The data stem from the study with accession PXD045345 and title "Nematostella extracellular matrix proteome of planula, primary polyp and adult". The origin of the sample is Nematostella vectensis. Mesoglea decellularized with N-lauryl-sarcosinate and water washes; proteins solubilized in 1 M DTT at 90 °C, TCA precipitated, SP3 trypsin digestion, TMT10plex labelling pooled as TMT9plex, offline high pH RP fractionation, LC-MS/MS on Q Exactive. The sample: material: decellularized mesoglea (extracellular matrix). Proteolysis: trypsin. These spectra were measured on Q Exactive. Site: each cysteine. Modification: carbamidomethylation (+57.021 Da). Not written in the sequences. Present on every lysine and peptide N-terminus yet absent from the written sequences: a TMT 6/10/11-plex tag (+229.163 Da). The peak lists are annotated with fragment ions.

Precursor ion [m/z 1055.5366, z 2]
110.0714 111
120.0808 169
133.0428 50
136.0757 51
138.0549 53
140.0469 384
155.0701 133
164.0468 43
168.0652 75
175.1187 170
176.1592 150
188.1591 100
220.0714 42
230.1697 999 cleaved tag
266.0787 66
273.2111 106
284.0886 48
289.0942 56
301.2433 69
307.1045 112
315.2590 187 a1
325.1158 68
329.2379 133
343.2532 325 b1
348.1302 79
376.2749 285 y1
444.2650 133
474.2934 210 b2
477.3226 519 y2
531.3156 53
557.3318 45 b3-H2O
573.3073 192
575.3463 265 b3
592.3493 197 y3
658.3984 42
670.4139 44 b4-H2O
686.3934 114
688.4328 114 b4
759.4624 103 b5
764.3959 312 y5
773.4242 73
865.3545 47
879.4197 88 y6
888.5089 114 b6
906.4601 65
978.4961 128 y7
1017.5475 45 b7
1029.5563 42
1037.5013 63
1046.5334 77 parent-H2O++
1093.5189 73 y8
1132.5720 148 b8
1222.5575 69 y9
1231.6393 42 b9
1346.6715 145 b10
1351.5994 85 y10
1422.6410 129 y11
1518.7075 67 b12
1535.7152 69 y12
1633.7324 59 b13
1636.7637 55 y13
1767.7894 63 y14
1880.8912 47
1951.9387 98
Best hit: IMTIAEEDVDGDDTK
Assignment confidence: high, 99%
Modifications: only the fixed ones; Monoisotopic mass: 2109.0553 Da; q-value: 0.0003; Measured neutral mass: 2109.059 Da